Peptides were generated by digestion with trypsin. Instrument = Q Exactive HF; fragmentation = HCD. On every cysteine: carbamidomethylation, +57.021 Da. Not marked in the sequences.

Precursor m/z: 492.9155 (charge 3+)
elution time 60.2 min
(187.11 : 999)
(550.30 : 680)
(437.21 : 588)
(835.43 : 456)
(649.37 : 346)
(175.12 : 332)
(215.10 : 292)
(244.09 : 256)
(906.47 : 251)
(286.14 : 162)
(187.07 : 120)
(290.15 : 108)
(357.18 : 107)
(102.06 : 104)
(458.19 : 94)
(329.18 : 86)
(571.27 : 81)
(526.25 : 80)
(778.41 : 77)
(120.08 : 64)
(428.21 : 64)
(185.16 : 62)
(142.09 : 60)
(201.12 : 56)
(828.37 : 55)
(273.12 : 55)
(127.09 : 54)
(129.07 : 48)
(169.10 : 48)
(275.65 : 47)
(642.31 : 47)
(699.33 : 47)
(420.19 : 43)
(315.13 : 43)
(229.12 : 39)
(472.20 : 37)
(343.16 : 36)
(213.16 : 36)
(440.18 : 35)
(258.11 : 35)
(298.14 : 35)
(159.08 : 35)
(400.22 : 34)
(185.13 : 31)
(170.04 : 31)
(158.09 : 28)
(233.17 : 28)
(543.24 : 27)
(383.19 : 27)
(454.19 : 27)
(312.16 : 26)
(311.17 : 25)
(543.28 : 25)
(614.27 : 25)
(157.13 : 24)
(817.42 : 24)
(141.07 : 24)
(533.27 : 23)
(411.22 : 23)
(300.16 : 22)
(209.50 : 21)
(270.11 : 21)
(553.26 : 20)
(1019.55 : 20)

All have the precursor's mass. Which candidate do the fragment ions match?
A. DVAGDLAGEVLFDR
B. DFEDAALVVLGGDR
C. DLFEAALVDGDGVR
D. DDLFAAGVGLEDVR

Candidate A: DVAGDLAGEVLFDR. Looking at matched b and y ions, we get 18 for A, 2 for B, 2 for C and 1 for D.

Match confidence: 0.99
Fragment ions: 187.11 = a2, 550.30 = y4, 437.21 = y3, 835.43 = y7, 649.37 = y5, 175.12 = y1, 215.10 = b2, 244.09 = int. AGD, 906.47 = y8, 286.14 = b3, 187.07 = int. GE, 290.15 = y2, 357.18 = int. AGDL, 102.06 = immonium E, 458.19 = b5, 571.27 = b6, 778.41 = y6, 120.08 = immonium F, 185.16 = int. VL-CO, 201.12 = int. DL-CO, 828.37 = b9, 273.12 = y2-NH3, 129.07 = int. AG, 275.65 = y4²⁺, 642.31 = b7, 699.33 = b8, 420.19 = y3-NH3, 229.12 = int. DL, 343.16 = b4, 213.16 = int. VL, 440.18 = b5-H2O, 258.11 = int. AGE, 159.08 = int. GE-CO, 185.13 = int. LA, 158.09 = y1-NH3, 543.28 = a6, 157.13 = int. LA-CO, 817.42 = y7-H2O, 533.27 = y4-NH3, 300.16 = int. DLA, 553.26 = b6-H2O, 1019.55 = y9